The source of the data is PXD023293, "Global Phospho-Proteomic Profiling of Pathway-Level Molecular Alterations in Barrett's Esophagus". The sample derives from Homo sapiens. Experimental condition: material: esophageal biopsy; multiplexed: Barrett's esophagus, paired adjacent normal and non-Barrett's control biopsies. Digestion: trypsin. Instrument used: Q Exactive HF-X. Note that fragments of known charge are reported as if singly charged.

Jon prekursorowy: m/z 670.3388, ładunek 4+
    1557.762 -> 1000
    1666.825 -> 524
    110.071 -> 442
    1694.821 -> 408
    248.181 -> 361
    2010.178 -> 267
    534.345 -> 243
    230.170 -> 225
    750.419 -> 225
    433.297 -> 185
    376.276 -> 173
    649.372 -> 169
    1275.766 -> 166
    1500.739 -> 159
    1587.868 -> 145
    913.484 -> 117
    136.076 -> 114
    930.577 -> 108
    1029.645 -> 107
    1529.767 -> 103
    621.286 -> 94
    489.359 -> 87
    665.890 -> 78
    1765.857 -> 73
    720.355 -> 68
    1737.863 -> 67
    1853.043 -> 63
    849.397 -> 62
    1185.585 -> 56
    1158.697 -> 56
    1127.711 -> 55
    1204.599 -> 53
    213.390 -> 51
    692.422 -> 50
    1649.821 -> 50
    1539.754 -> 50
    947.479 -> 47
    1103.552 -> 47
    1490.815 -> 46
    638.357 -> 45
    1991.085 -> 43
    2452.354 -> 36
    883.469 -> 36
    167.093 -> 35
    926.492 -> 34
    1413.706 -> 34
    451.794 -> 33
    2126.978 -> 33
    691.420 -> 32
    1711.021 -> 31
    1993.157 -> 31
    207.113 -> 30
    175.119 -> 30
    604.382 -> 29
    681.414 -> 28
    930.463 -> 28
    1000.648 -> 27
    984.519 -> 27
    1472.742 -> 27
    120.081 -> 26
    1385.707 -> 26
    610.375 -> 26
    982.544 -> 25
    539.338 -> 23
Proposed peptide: TK[+229.1629]SC[+57.0215]SGVEFSTSGHAYTDTGK[+229.1629]
Conf.: 0.90
Precursor mass error: +7.5 ppm; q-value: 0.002; Taxon: Homo sapiens; Observed mass: 2677.326 Da; Order not shown by the fragments: T1-H14
Fragment annotation:
110.071	immonium H
120.081	immonium F
136.076	immonium Y
230.170	tag ion
376.276	y1
433.297	y2
534.345	y3
649.372	y4
750.419	y5
913.484	y6
984.519	y7
2126.978	b18-H2O